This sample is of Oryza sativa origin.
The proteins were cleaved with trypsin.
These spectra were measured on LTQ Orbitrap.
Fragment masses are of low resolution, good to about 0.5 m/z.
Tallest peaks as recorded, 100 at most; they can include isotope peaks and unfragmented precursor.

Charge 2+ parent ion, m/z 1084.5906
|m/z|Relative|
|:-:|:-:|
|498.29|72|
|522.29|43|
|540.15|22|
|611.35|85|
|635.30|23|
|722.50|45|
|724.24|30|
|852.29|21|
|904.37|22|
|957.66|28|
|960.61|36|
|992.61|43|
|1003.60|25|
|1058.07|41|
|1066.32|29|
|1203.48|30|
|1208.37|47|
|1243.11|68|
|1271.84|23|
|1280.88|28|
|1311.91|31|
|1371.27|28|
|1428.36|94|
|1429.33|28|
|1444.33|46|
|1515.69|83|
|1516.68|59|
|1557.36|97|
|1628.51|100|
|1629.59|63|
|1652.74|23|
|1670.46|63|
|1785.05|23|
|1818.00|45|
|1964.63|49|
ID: AIAGAGVLSGYDQLQILFFGK
Confidence: 99%
Calculated monoisotopic mass: 2167.1677 Da; Mass error: -0.5 ppm; Taxon: Oryza sativa; Residues the ladder does not order: A1-I2, A3-V7, D12-Q13, G20-K21
Ions assigned: 498.29 y4, 611.35 y5, 724.24 y6, 852.29 y7, 1208.37 y10, 1371.27 y11, 1428.36 y12, 1515.69 y13, 1628.51 y14, 992.61 y19 2+, 540.15 b7, 1203.48 b13, 1444.33 b15, 1557.36 b16, 1670.46 b17, 1964.63 b19, 635.30 b8-H2O, 1652.74 b17-H2O, 1429.33 y12 iso1, 1516.68 y13 iso1, 1629.59 y14 iso1